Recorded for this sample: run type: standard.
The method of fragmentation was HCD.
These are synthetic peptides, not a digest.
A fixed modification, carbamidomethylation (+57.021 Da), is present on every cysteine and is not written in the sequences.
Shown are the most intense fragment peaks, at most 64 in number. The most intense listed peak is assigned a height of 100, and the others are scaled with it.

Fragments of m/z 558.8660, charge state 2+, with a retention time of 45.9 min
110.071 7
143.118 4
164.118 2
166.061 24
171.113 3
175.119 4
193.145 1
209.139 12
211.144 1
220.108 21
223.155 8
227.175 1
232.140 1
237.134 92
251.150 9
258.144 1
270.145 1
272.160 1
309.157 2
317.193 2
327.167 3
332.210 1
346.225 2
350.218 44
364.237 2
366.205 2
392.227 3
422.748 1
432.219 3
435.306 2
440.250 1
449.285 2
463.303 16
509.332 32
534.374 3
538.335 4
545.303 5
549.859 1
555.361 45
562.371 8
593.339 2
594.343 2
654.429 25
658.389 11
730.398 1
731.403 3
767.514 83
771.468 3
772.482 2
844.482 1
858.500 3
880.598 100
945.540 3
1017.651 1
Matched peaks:
y1 +R 175.119
y2 +G 232.140
y5 +PLI 555.361
y6 +V 654.429
y7 +L 767.514
y8 +I 880.598
y9 +H 1017.651
y9^2 509.332
b2 +VH 237.134
b3 +I 350.218
b4 +L 463.303
b5 +V 562.371
y5-NH3 538.335
b3-H2O 332.210
a2 209.139
a4 435.306
a5 534.374
prec-H2O^2 549.859
internal IG-CO 143.118
internal IG 171.113
internal PL 211.144
internal HI-CO 223.155
internal IL 227.175
internal HI 251.150
internal HIL 364.237
imm H 110.071
Candidates:
- VHILVPLIGR (confidence 99%)
Mass error: -0.4 ppm; Cleavages seen: 7 of 9; Neutral mass: 1115.717 Da